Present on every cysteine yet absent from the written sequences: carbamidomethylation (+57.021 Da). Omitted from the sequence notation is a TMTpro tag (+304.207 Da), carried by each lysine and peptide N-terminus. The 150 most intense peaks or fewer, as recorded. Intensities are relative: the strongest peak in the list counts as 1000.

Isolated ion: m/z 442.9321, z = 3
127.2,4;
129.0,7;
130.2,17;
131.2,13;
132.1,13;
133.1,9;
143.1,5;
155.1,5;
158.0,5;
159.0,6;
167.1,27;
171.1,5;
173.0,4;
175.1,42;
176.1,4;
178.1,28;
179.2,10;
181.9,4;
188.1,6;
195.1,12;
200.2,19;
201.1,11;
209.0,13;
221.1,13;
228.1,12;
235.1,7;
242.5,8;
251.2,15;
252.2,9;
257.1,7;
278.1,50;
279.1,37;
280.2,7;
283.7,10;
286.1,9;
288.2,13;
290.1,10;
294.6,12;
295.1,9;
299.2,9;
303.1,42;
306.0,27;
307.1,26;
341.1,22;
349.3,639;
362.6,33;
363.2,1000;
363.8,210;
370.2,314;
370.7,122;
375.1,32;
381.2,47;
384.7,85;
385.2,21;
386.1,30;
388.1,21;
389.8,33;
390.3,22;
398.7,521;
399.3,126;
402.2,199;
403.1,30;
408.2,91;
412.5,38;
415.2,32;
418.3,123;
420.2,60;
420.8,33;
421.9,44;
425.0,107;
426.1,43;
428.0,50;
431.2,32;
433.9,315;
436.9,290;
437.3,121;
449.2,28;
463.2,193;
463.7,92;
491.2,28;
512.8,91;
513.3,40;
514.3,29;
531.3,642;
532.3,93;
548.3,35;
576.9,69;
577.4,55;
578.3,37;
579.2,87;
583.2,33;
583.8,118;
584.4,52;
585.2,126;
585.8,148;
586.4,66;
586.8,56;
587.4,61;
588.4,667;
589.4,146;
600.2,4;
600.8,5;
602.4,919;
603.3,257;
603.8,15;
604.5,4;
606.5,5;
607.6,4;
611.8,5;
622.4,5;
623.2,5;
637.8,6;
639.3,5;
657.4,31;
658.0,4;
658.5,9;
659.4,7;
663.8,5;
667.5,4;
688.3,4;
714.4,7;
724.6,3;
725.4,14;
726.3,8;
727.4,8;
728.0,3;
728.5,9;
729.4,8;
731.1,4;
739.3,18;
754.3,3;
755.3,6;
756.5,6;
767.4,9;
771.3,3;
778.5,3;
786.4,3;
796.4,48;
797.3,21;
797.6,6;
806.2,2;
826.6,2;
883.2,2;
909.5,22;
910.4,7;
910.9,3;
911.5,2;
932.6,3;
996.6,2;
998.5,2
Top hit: LLGHAEVQR (very strong, 99%)
Modified residues: only the fixed ones; Calculated monoisotopic mass: 1325.7740 Da; Precursor error: +0.3 ppm; Bonds covered: 8 of 8; Species: Streptomyces formicae; Residues the ladder does not order: none
Fragment matches:
mz,ion
175.1,y1
303.1,y2
363.2,b4++
370.2,y6++
385.2,y3-NH3
398.7,y7++ or b5++
402.2,y3
403.1,y3 13C
418.3,b1
436.9,prec-H2O+++
463.2,b6++
512.8,b7++
531.3,y4
532.3,y4 13C
576.9,b8++
585.2,y5-NH3
588.4,b3
589.4,b3 13C
602.4,y5
603.3,y5 13C
796.4,y7
797.3,y7 13C
909.5,y8
910.4,y8 13C

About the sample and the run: Source species: Streptomyces formicae. Sample details: material: whole-cell biomass; medium: SFM agar; time: 5 days growth. Digested with trypsin. Acquired on Orbitrap Eclipse with CID. Fragment masses are of low resolution, good to about 0.5 m/z.